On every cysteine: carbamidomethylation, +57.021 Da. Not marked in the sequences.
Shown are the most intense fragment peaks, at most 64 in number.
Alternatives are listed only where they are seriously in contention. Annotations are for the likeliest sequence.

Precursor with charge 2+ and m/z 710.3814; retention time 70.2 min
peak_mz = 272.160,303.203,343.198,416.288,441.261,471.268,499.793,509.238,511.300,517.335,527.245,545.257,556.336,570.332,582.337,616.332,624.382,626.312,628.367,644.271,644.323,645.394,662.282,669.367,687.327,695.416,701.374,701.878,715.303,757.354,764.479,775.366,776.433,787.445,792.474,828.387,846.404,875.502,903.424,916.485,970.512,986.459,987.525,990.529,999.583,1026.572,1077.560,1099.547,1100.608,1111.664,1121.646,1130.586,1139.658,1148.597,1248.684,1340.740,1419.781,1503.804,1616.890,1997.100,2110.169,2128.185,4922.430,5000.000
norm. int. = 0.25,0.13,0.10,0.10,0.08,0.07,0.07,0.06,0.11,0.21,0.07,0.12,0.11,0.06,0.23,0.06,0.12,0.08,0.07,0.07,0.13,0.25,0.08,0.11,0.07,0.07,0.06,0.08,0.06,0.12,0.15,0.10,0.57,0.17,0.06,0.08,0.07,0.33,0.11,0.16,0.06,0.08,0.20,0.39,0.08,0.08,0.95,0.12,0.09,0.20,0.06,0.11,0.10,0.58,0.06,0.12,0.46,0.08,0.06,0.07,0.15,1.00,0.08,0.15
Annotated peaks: 272.160 = b3; 303.203 = y3; 343.198 = b4; 416.288 = y4; 517.335 = y5; 527.245 = b6-H2O; 545.257 = b6; 616.332 = a7; 626.312 = b7-H2O; 628.367 = y6-NH3; 644.323 = b7; 645.394 = y6; 701.374 = parent-H2O++; 701.878 = parent-H2O++ isotope; 757.354 = b8-H2O; 775.366 = b8; 776.433 = y7; 875.502 = y8; 903.424 = b9; 986.459 = b10-H2O; 990.529 = y9; 1077.560 = y10; 1099.547 = b11-H2O; 1130.586 = y11-H2O; 1148.597 = y11
Best candidate: TGLASDVMQTIVGK - confident
Modified residues: none | Elemental formula: C60H106N16O21S | Mass error: +3.0 ppm | Bond coverage: 9 of 13 | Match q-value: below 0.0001 | Observed mass: 1418.748 Da
Likely also present: ERPAKPISFLAEYLLNHK (3+, m/z 709.40): 511.300 = y4; 582.337 = b5; 624.382 = y5; 787.445 = y6; 792.474 = b7; 916.485 = y7; 987.525 = y8; 1026.572 = b9; 1100.608 = y9; 1139.658 = b10

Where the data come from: Source organism: Adineta vaga. Sample details: material: whole animal soluble protein extract. The protease used was trypsin. Instrument: timsTOF Pro.